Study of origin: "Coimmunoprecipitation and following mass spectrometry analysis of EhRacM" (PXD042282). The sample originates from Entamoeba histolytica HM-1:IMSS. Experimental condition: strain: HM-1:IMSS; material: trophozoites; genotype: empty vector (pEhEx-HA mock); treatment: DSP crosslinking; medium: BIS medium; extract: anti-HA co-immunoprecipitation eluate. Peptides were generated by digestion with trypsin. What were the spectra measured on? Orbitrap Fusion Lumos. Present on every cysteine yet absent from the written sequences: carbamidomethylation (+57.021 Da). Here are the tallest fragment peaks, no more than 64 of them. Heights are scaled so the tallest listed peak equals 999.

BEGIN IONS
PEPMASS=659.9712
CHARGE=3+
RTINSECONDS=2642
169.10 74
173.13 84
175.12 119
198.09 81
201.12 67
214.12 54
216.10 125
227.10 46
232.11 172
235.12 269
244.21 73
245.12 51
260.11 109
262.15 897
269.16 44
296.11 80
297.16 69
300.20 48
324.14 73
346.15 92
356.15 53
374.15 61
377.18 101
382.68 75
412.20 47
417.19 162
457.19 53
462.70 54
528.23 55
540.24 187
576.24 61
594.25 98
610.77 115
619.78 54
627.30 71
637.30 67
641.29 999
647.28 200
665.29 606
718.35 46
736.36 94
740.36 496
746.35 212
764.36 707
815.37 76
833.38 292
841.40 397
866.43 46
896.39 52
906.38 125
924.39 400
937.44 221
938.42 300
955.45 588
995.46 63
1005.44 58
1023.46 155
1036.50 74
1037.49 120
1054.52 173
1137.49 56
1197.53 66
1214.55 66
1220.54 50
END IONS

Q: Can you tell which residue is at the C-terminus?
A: That is arginine (R).

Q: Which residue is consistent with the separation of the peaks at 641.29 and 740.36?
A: They sit 99.07 apart, and that matches valine (V) (residue mass 99.07).

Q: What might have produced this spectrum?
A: HPEETAVCVNTVTYDSR - very strong, 99%

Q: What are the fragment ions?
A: 175.12 (y1), 262.15 (y2), 377.18 (y3), 540.24 (y4), 641.29 (y5), 740.36 (y6), 841.40 (y7), 955.45 (y8), 1054.52 (y9), 1214.55 (y10), 235.12 (b2), 594.25 (b5), 665.29 (b6), 764.36 (b7), 382.68 (b7^2), 924.39 (b8), 462.70 (b8^2), 1023.46 (b9), 1137.49 (b10), 619.78 (b11^2), 245.12 (y2-NH3), 412.20 (y7-H2O^2), 937.44 (y8-H2O), 938.42 (y8-NH3), 1036.50 (y9-H2O), 1037.49 (y9-NH3), 1197.53 (y10-NH3), 346.15 (b3-H2O), 576.24 (b5-H2O), 647.28 (b6-H2O), 324.14 (b6-H2O^2), 746.35 (b7-H2O), 906.38 (b8-H2O), 1005.44 (b9-H2O), 1220.54 (b11-H2O), 610.77 (b11-H2O^2), 637.30 (a6), 736.36 (a7), 896.39 (a8), 995.46 (a9), 173.13 (TV-CO internal), 198.09 (NT-H2O internal), 201.12 (TV internal), 214.12 (VN internal), 216.10 (NT internal), 227.10 (PE internal), 232.11 (VC-CO internal), 260.11 (VC internal), 356.15 (PEE internal), 374.15 (CVN internal), 457.19 (PEET internal), 528.23 (PEETA internal), 627.30 (PEETAV internal)

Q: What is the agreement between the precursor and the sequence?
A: The error is +1.0 ppm, given a calculated m/z of 659.9705.

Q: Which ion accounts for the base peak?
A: The signal at m/z 641.29 is annotated y5: the last 5 residues (TYDSR), charge 1+.